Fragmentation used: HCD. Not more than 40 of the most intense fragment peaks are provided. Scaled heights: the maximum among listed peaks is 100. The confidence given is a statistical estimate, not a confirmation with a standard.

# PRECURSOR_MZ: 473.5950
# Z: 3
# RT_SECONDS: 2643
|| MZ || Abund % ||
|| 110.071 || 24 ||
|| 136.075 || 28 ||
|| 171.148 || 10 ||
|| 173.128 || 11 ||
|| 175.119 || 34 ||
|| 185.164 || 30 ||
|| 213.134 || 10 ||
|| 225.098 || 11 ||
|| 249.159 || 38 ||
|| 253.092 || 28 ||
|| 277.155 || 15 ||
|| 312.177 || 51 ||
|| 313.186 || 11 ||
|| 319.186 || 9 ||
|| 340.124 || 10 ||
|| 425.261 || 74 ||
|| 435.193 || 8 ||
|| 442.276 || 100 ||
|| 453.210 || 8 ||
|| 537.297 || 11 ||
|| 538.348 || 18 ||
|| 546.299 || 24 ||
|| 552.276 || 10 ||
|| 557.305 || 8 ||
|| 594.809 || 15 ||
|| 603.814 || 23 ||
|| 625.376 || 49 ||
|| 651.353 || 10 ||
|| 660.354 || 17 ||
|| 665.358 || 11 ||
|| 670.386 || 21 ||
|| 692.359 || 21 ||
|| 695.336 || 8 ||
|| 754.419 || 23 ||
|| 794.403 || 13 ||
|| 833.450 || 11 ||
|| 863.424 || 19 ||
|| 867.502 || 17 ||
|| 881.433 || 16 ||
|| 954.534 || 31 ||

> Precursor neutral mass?
1417.763 Da, from (m/z − 1.00728) × 3.

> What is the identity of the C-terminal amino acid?
R (arginine).

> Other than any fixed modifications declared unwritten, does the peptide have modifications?
None.

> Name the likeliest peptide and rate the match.
VLDHSLESLIHR (99%)

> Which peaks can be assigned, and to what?
110.071 imm(H), 175.119 y1, 185.164 a2, 213.134 y3^2, 225.098 int. HS, 253.092 int. DH, 312.177 y2, 340.124 int. DHS, 425.261 y3, 453.210 int. LDHS, 537.297 y9-H2O^2, 538.348 y4, 546.299 y9^2, 552.276 b5, 594.809 y10-H2O^2, 603.814 y10^2, 625.376 y5, 651.353 y11-H2O^2, 660.354 y11^2, 665.358 b6, 754.419 y6, 794.403 b7, 863.424 b8-H2O, 867.502 y7, 881.433 b8, 954.534 y8

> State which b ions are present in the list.
b5, b6, b7 and b8.

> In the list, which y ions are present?
y1, y2, y3, y4, y5, y6, y7, y8, y9, y10 and y11.

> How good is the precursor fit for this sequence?
The expected m/z is 473.5965, making the error -3.2 ppm.